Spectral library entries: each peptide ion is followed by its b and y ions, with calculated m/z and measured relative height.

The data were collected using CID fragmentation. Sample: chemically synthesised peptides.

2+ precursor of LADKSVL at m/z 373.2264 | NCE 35
561.32(100) <y5>,185.13(40) <b2>,614.35(37) <b6>,632.36(26) <y6>,132.10(15) <y1>,
446.30(6) <y4>,300.16(3) <b3>,307.68(2) <b6++>,515.28(2) <b5>,231.17(1) <y2>

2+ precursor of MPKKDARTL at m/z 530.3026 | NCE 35
416.26(100) <y7++>,460.29(48) <y4>,464.78(45) <y8++>,703.41(37) <y6>,575.31(31) <y5>,
600.32(19) <b5>,831.50(13) <y7>,357.20(12) <b3>,928.50(6) <b8>,485.29(5) <b4>,
229.10(4) <b2>,352.21(4) <y6++>,414.23(4) <b7++>,389.25(1) <y3>

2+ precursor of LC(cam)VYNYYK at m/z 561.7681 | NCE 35
849.41(100) <y6>,750.35(47) <y5>,274.12(34) <b2>,505.23(16) <y7++>,373.19(11) <b3>,
1009.44(8) <y7>,587.28(6) <y4>,310.18(4) <y2>,473.24(3) <y3>,536.25(2) <b4>,
813.36(2) <b6>,976.42(2) <b7>

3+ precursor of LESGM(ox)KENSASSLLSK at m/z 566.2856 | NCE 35
727.86(100) <y14++>,634.38(10) <y6>,705.41(10) <y7>,792.45(10) <y8>,243.13(9) <b2>,
684.35(5) <y13++>,532.24(3) <b10++>,547.34(3) <y5>,453.75(2) <y9++>,496.72(2) <b9++>,
518.27(1) <y10++>,534.22(1) <b5>,582.32(1) <y11++>